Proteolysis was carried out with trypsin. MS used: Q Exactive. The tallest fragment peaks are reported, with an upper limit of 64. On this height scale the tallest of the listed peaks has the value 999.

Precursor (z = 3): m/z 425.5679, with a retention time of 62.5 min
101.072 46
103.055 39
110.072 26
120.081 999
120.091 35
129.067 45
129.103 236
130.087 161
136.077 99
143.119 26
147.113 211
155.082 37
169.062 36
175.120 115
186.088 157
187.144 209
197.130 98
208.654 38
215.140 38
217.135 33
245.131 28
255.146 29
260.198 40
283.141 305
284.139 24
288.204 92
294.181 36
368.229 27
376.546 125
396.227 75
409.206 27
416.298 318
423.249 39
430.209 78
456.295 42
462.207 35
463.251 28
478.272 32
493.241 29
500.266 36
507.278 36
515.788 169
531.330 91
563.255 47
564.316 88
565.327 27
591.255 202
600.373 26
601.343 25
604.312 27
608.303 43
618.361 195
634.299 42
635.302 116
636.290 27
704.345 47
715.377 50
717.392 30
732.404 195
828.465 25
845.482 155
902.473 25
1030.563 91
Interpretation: FPGQLNSDLRK
Match probability: 0.99
PTMs: none
Elemental formula: C56H91N17O17
Precursor mass error: +3.1 ppm
Explained intensity: 69%
Bond coverage: 8 of 10
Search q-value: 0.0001
Stretches of unproven order: G3-Q4, L9-R10
Explained peaks:
101.072 46 imm. Q
103.055 39 none
110.072 26 none
120.081 999 imm. F
120.091 35 none
129.067 45 none
129.103 236 y(1)-H2O
130.087 161 y(1)-NH3
136.077 99 none
143.119 26 none
147.113 211 y(1)
155.082 37 int PG
169.062 36 none
175.120 115 none
186.088 157 int GQ
187.144 209 none
197.130 98 none
208.654 38 y(3)++
215.140 38 none
217.135 33 a(2)
245.131 28 b(2)
255.146 29 none
260.198 40 none
283.141 305 int PGQ
284.139 24 b(3)-H2O
288.204 92 none
294.181 36 none
368.229 27 none
376.546 125 y(10)+++
396.227 75 int PGQL
409.206 27 none
416.298 318 y(3)
423.249 39 y(7)++
430.209 78 b(4)
456.295 42 none
462.207 35 none
463.251 28 none
478.272 32 y(8)-H2O++
493.241 29 none
500.266 36 none
507.278 36 y(9)-NH3++
515.788 169 y(9)++
531.330 91 y(4)
563.255 47 none
564.316 88 y(10)++
565.327 27 none
591.255 202 none
600.373 26 none
601.343 25 y(5)-NH3
604.312 27 none
608.303 43 none
618.361 195 y(5)
634.299 42 none
635.302 116 none
636.290 27 none
704.345 47 none
715.377 50 y(6)-NH3
717.392 30 none
732.404 195 y(6)
828.465 25 y(7)-NH3
845.482 155 y(7)
902.473 25 none
1030.563 91 y(9)